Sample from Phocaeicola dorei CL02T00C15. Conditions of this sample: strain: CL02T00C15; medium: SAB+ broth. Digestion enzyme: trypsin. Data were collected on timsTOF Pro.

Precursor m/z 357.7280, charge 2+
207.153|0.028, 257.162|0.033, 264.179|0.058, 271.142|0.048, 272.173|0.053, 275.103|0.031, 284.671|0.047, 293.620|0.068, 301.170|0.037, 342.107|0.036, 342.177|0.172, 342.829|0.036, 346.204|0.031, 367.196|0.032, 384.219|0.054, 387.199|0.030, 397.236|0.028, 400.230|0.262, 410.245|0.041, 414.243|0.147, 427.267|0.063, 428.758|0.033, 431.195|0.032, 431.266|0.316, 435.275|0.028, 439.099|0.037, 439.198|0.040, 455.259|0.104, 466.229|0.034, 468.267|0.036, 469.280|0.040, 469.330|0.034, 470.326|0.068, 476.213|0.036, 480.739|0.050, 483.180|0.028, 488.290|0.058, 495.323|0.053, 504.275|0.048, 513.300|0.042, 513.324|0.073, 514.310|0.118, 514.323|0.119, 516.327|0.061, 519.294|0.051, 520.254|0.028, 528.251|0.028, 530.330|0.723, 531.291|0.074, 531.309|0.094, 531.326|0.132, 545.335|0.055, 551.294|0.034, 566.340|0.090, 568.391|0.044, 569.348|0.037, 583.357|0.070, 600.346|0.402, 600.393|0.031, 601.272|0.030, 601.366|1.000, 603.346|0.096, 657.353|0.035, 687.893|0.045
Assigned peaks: {"int. VGN": 271.14, "int. AVGN": 342.18, "y4-NH3": 414.24, "a5": 427.27, "y4": 431.27, "b5": 455.26, "y5-NH3": 513.30, "y5": 530.33, "y6": 601.37}
Peptide call: IAVGNLK
Confidence in the match: 95%
Could also be: none
Elemental formula: C32H59N9O9; Calculated mass: 713.4436 Da; Mass error: -3.0 ppm; Explained intensity: 44%; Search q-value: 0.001